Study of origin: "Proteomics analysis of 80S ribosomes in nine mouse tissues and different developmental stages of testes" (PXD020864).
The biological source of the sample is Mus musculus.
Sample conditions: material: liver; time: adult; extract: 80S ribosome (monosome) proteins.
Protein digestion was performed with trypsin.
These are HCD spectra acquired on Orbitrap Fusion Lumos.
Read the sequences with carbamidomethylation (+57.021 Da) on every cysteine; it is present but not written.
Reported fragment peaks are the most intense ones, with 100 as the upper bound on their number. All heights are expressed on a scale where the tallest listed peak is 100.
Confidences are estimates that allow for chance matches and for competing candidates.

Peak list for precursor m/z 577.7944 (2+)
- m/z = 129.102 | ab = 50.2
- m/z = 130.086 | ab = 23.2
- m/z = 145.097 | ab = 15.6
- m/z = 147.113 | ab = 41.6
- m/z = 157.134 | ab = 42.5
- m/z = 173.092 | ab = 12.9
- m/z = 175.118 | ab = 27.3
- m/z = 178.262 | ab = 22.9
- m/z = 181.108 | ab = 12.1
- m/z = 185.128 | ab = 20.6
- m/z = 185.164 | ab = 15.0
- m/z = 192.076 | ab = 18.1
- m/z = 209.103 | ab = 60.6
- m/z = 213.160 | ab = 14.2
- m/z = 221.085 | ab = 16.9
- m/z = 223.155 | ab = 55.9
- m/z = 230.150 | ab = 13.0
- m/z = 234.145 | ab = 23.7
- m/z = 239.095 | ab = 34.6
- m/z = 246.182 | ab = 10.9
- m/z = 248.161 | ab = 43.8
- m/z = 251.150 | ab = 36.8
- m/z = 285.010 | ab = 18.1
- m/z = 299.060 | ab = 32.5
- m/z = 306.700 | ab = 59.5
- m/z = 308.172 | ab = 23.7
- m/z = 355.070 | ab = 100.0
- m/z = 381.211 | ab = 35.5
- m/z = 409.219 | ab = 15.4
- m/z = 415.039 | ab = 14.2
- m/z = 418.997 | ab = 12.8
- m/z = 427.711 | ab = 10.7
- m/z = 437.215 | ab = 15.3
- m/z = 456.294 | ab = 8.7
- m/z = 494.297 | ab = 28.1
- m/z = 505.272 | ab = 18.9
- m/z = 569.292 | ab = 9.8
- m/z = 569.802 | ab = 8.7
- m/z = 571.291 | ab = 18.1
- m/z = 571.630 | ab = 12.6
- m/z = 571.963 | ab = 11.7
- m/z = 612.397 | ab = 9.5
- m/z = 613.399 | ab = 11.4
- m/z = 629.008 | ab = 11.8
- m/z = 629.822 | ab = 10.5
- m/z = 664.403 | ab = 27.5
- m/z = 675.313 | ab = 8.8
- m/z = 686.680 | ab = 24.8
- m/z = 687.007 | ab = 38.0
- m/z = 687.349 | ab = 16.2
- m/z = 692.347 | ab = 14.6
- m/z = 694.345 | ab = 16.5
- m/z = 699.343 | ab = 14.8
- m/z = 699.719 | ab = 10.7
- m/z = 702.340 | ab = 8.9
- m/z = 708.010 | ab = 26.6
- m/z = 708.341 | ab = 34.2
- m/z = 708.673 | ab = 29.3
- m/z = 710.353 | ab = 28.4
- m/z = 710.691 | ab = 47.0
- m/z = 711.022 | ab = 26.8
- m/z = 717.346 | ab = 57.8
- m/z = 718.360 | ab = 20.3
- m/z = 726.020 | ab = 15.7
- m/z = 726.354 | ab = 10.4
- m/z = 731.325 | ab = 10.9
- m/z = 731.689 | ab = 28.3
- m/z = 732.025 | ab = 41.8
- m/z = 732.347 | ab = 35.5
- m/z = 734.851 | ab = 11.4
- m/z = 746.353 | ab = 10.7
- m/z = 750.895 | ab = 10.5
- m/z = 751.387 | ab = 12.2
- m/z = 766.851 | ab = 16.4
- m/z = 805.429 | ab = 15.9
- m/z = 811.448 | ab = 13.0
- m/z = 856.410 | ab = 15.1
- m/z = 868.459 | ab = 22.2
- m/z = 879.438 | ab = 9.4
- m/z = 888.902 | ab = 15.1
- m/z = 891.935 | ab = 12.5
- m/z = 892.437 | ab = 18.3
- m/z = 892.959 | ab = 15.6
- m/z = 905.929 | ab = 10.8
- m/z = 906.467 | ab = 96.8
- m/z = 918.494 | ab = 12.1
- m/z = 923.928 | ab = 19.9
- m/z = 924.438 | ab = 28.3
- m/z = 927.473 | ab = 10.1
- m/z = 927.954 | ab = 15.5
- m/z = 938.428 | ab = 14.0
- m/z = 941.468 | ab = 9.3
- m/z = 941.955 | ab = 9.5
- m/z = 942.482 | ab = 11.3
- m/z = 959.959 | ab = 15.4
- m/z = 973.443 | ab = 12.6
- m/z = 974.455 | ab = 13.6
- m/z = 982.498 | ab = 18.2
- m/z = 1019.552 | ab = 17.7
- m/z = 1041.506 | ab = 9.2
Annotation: 129.10 = y(1)-H2O+; 130.09 = y(1)-NH3+; 145.10 = a(2)+; 147.11 = y(1)+; 173.09 = b(2)+; 234.15 = y(2)+; 381.21 = y(3)+; 494.30 = y(4)+; 664.40 = y(6)+; 868.46 = y(8)+; 982.50 = y(9)+; 1019.55 = y(10)-CH4SO+
Likeliest peptide: ATNGM[+15.9949]GIIFSK
Conf.: 90%
Modifications: oxidation on M5; Theoretical neutral mass: 1153.5801 Da; Precursor error: -5.1 ppm; Explained intensity: 14%; Cleavages seen: 7 of 10; Protein match: Cytochrome P450 2C50 (Cyp2c50, Q91X77); Residues: 106-116; Organism: Mus musculus; Measured neutral mass: 1153.574 Da; Stretches of unproven order: A1-T2, G4-M5, G6-I7